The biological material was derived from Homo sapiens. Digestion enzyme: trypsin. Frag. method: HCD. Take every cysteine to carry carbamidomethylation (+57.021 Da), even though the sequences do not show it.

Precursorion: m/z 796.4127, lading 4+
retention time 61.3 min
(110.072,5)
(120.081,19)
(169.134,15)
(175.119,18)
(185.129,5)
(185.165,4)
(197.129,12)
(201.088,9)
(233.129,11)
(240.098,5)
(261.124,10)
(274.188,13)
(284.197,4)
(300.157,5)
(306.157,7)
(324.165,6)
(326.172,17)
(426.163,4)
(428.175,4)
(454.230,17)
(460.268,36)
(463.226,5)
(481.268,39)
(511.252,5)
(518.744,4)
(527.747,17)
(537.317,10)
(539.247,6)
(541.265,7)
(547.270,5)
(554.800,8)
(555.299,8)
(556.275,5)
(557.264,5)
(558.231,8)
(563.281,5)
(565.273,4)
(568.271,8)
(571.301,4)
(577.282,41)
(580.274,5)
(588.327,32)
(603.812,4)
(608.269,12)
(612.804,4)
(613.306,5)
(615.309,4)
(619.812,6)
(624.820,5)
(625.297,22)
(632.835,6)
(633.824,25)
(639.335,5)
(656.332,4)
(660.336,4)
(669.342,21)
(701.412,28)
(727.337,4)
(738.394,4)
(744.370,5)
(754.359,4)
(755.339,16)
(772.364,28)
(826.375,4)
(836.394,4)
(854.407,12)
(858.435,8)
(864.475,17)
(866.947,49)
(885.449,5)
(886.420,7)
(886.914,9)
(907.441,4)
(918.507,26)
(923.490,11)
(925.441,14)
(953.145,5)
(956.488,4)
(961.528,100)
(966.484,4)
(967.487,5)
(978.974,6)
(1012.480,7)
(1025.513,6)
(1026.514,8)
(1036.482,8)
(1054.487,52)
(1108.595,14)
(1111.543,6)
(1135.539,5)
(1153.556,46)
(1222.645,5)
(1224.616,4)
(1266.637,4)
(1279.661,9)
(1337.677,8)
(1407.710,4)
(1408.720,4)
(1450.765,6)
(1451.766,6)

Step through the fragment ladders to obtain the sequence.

Charge 4+ and m/z 796.4127 put the neutral mass of the precursor at 3181.622 Da.

y series, read from the C-terminus, starting from water plus a proton (19.018):
y1 175.119: +156.101 = R
y2 274.188: +99.069 = V
y3 460.268: +186.080 = W
y4 588.327: +128.059 = Q
y5 701.412: +113.085 = L/I
y6 864.475: +163.063 = Y
y7 961.528: +97.053 = P
y8 1108.595: +147.067 = F
y9 1222.645: +114.050 = N
y10 1279.661: +57.016 = G
y11 1407.710: +128.049 = Q
Interval from the last y ion to the full peptide (MH+): 1774.92 = a gap, not read here

Reading the b ions from the N-terminus, with a proton (1.007) as the start:
b(n) 755.339: +754.332 = a gap, not read here
b(n) 854.407: +99.068 = V
b(n) 925.441: +71.034 = A
b(n) 1054.487: +129.046 = E
b(n) 1153.556: +99.069 = V
b(n) 1266.637: +113.081 = L/I
b(n) 1337.677: +71.040 = A
b(n) 1450.765: +113.088 = L/I

From b 1450.765, y 1407.710 and the neutral mass: 325.16 = a gap, not read here

So far the sequence reads {754.332}VAEVLAL{325.16}QGNFPYLQWVR, with masses in place of the unread parts. Read L as L or I.

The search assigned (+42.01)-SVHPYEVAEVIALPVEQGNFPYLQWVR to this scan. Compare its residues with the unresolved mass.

754.332: (+42.01)-SVHPYE, 754.329 by calculation
325.16: PVE, 325.164 by calculation
Whole peptide: calculated 3181.624 Da, measured 3181.622.

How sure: confident, 99%
Matched peaks: y7 (961.53) | b9 (1054.49) | y14++ (866.95) | b10 (1153.56) | b10++ (577.28) | y7++ (481.27) | y3 (460.27) | y4 (588.33) | y5 (701.41) | b11++ (633.82) | internal PVEQGN (625.30) | b12++ (669.34) | immonium F (120.08) | y1 (175.12) | y6 (864.48) | internal PVEQ (454.23) | b9++ (527.75) | internal PVE (326.17) | b6 (755.34) | internal PV-CO (169.13) | y8 (1108.60) | b8 (925.44) | y2 (274.19) | b7 (854.41) | internal PV (197.13) | internal PY-CO (233.13) | y15++ (923.49) | internal PY (261.12) | y10 (1279.66) | internal AE (201.09) | y14-NH3++ (858.44) | b12 (1337.68) | y8++ isotope (555.30) | y8++ (554.80) | b9-H2O (1036.48) | b10-H2O++ (568.27) | b13 isotope (1451.77) | b13 (1450.77) | internal EVA (300.16) | b10-H2O (1135.54) | b11-H2O++ (624.82) | internal PVEQG (511.25) | internal IA (185.13) | immonium H (110.07) | y9 (1222.65) | b11 (1266.64) | y11 isotope (1408.72) | b12-H2O++ (660.34) | internal VIA (284.20) | b9-H2O++ (518.74) | y4-NH3 (571.30) | y11 (1407.71) | b7-H2O (836.39) | b8-H2O (907.44)